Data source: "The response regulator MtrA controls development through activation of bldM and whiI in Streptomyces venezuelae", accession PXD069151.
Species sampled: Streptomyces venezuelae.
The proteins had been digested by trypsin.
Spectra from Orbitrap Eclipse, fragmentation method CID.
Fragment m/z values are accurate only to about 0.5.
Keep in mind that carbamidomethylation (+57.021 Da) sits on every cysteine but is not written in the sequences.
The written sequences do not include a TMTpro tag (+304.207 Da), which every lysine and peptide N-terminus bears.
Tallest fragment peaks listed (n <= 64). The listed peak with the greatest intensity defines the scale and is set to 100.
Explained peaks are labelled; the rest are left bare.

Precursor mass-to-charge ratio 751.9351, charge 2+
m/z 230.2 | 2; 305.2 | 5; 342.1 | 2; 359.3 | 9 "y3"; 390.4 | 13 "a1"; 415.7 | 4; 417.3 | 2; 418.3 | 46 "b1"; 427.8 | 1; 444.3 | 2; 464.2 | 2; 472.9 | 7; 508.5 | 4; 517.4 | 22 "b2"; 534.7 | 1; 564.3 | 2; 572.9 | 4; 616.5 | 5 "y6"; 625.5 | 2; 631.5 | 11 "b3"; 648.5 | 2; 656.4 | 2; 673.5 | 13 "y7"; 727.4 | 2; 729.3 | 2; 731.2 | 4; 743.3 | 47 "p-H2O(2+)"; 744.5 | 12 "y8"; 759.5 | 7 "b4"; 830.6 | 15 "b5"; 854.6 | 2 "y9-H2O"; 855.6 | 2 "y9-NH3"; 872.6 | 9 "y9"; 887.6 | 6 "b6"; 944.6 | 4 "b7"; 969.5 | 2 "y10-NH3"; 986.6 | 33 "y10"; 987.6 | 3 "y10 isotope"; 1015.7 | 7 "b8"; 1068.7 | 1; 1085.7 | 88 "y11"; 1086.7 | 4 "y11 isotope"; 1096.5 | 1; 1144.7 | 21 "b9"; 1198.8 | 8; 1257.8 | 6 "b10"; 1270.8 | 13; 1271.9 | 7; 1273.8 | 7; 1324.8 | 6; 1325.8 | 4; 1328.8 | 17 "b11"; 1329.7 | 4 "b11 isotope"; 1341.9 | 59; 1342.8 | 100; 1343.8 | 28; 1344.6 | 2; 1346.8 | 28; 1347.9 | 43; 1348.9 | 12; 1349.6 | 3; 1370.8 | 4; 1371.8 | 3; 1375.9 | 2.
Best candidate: IVNQAGGAELAR (confident, 99%)
Modifications: only the fixed ones; Chemical formula: C58[13C]7H112N18[15N]2O20; Error: +1.3 ppm; Matched intensity: 52%; Species: Streptomyces venezuelae; Observed mass: 1501.856 Da